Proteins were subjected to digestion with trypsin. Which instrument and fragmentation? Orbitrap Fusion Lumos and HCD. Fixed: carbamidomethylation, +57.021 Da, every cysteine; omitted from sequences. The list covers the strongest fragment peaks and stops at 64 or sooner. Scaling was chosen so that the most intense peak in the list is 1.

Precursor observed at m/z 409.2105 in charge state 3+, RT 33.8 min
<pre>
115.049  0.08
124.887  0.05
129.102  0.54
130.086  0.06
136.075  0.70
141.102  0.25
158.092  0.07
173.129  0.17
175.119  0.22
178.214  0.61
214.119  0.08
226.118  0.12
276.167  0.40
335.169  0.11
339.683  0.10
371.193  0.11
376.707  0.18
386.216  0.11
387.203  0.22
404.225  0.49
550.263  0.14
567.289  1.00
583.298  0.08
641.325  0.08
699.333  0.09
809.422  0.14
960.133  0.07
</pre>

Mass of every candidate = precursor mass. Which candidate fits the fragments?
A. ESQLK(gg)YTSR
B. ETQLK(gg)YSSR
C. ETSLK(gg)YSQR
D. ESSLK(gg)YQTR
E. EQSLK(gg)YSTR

Choose D, ESSLK(gg)YQTR. Count the b and y ions that match: 1 for A, 1 for B, 1 for C, 5 for D and 2 for E.

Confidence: 99%
Peak identities:
imm. Y: 136.075
y1-NH3: 158.092
y1: 175.119
y2: 276.167
y3-H2O: 386.216
y3-NH3: 387.203
y3: 404.225
y4-NH3: 550.263
y4: 567.289
b5-H2O: 641.325
y5: 809.422